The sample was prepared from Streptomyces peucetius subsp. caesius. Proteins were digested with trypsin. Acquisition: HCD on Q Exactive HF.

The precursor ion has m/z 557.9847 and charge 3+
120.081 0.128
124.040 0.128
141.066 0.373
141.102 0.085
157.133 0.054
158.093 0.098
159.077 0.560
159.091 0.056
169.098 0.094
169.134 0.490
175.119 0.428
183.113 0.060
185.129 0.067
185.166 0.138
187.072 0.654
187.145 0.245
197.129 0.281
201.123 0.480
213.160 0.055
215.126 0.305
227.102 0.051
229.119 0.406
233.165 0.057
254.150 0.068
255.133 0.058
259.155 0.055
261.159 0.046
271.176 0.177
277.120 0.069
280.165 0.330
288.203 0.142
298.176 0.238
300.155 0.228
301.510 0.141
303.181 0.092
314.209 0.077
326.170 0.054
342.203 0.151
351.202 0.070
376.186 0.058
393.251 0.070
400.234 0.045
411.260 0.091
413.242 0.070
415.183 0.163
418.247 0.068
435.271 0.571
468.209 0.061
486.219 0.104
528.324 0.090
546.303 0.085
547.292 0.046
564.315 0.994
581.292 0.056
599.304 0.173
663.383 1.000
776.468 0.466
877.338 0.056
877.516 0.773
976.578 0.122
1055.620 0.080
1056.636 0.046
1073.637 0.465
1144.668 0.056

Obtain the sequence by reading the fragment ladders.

The precursor's neutral mass is 1670.932 Da, given m/z 557.9847 and charge 3+.

y series, C-terminal end first, starting from the mass of water plus a proton (19.018):
y1 175.119: +156.101 = R
y2 288.203: +113.084 = L/I
y3 435.271: +147.068 = F
y4 564.315: +129.044 = E
y5 663.383: +99.068 = V
y6 776.468: +113.085 = L/I
y7 877.516: +101.048 = T
y8 976.578: +99.062 = V
y9 1073.637: +97.059 = P
y10 1144.668: +71.031 = A
Gap between the last y ion and the whole peptide (MH+): 527.27 = residues left unassigned

b series read N-terminus first; origin at a proton (1.007):
b? 187.072: +186.065 = a gap that could be W, or A + D, or E + G
b? 300.155: +113.083 = L/I
b? 415.183: +115.028 = D
b? 599.304: +184.121 = a gap that could be A + L/I

From b 415.183, y 1144.668 and the neutral mass: 113.10 = L/I

What the steps support is {186.065}LDLAPVTLVEFLR; they leave the rest open. Any L could be I.

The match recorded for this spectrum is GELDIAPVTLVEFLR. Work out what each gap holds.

GE weighs 186.064, for the gap of 186.065.
The whole peptide comes to 1670.924 Da, against 1670.932 measured.

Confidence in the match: very high
Fragment assignments:
  120.081 imm(F)
  141.102 internal AP-CO
  157.133 internal IA-CO
  158.093 y1-NH3
  159.077 a2
  169.098 internal AP
  169.134 internal PV-CO
  175.119 y1
  183.113 internal VT-H2O
  185.129 internal IA
  185.166 internal LV-CO
  187.072 b2
  197.129 internal PV
  201.123 internal VT
  213.160 internal LV
  229.119 internal LD
  233.165 internal FL-CO
  261.159 internal FL
  271.176 y2-NH3
  277.120 internal EF
  280.165 internal PVT-H2O
  288.203 y2
  298.176 internal PVT
  300.155 b3
  314.209 internal VTL
  342.203 internal LDI
  376.186 internal VEF
  411.260 internal PVTL
  413.242 internal LDIA
  415.183 b4
  418.247 y3-NH3
  435.271 y3
  546.303 y4-H2O
  547.292 y4-NH3
  564.315 y4
  581.292 b6-H2O
  599.304 b6
  663.383 y5
  776.468 y6
  877.516 y7
  976.578 y8
  1055.620 y9-H2O
  1073.637 y9
  1144.668 y10